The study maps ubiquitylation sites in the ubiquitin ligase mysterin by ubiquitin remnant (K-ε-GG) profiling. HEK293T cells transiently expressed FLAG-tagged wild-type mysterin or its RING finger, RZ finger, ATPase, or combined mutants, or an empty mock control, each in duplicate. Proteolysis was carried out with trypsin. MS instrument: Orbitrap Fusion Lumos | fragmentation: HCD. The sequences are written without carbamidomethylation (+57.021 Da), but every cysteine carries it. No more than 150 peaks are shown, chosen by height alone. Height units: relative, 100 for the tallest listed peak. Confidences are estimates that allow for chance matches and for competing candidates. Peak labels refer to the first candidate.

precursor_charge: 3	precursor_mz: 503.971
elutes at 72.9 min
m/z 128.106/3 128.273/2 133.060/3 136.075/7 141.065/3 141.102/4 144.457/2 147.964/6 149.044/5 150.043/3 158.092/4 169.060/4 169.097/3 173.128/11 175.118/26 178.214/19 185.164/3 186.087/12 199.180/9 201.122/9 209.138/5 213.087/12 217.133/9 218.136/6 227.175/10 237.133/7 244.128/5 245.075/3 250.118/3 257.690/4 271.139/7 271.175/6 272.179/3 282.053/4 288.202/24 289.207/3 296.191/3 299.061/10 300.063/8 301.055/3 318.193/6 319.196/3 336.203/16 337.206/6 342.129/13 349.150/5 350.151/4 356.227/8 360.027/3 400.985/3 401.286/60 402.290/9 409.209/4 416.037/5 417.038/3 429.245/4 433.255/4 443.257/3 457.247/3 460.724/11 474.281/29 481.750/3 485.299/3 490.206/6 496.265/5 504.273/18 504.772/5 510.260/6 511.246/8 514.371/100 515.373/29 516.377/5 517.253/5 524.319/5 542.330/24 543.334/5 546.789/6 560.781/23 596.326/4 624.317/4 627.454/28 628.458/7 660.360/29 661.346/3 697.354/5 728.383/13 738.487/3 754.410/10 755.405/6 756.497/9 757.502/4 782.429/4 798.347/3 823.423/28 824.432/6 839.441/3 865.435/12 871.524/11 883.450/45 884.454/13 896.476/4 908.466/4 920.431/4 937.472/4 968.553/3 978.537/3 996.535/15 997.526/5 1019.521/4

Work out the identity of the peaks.
514.37 = y4, 401.29 = y3, 883.45 = b7, 515.37 = y4 iso1, 627.45 = y5, 175.12 = y1, 288.20 = y2, 542.33 = b4, 996.54 = b8, 884.45 = b7 iso1, 342.13 = internal PDE, 865.44 = b7-H2O, 213.09 = internal PD, 871.52 = y7, 754.41 = b6, 227.18 = internal II, 199.18 = internal II-CO, 402.29 = y3 iso1, 756.50 = y6, 356.23 = b2, 628.46 = y5 iso1, 271.18 = y2-NH3, 524.32 = b4-H2O, 516.38 = y4 iso2, 543.33 = b4 iso1, 757.50 = y6 iso1, 158.09 = y1-NH3, 429.25 = internal K(gg)SV, 257.69 = y4 2+, 738.49 = y6-H2O, 443.26 = b3, 245.08 = internal DE, 272.18 = y2-NH3 iso1, 289.21 = y2 iso1

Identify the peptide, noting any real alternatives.
LK(gg)SVPDEIILLR (almost certain)